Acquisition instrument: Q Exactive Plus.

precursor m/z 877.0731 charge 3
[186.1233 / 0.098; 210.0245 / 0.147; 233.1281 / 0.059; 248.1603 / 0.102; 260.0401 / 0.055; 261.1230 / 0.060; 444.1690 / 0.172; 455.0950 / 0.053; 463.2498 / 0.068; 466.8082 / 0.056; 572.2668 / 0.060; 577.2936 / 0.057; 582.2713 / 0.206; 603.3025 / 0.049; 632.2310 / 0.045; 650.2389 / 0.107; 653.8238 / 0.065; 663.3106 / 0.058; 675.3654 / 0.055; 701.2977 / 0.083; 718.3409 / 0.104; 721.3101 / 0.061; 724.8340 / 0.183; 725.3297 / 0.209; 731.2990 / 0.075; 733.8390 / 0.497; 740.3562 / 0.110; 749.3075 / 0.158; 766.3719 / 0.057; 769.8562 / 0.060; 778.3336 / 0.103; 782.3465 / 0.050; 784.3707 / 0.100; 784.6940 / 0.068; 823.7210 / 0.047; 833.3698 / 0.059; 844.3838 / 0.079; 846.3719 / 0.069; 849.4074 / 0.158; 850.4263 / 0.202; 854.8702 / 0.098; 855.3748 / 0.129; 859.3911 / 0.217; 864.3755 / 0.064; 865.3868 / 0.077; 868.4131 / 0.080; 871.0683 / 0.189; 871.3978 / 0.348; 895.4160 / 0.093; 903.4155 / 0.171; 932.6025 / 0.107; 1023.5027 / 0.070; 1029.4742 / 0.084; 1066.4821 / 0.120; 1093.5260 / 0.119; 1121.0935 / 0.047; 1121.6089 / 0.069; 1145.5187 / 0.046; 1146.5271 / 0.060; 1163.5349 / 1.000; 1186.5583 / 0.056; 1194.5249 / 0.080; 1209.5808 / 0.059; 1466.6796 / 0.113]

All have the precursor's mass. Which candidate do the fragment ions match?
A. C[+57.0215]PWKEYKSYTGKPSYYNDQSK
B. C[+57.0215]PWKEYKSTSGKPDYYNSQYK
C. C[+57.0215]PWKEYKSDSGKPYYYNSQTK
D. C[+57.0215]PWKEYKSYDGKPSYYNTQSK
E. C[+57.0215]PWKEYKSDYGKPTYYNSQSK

Answer: C (C[+57.0215]PWKEYKSDSGKPYYYNSQTK). b and y ion matches: 7 for A, 8 for B, 18 for C, 11 for D and 9 for E.

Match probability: 99%
Assigned peaks: [(186.1233, "GK internal"), (233.1281, "PY-CO internal"), (248.1603, "y2+"), (261.1230, "PY internal"), (444.1690, "b3+"), (463.2498, "y4+"), (572.2668, "b4+"), (577.2936, "y5+"), (582.2713, "y9++"), (701.2977, "PYYYN internal"), (718.3409, "y12++"), (724.8340, "b12-H2O++"), (725.3297, "b12-NH3++"), (733.8390, "b12++"), (740.3562, "y6+"), (823.7210, "y20+++"), (864.3755, "b6+"), (871.0683, "precursor-H2O+++"), (871.3978, "precursor-NH3+++"), (903.4155, "y7+"), (1029.4742, "y17++"), (1066.4821, "y8+"), (1093.5260, "y18++"), (1145.5187, "y9-H2O+"), (1146.5271, "y9-H2O+ isotope"), (1163.5349, "y9+"), (1186.5583, "y19++"), (1194.5249, "b9+"), (1466.6796, "b12+")]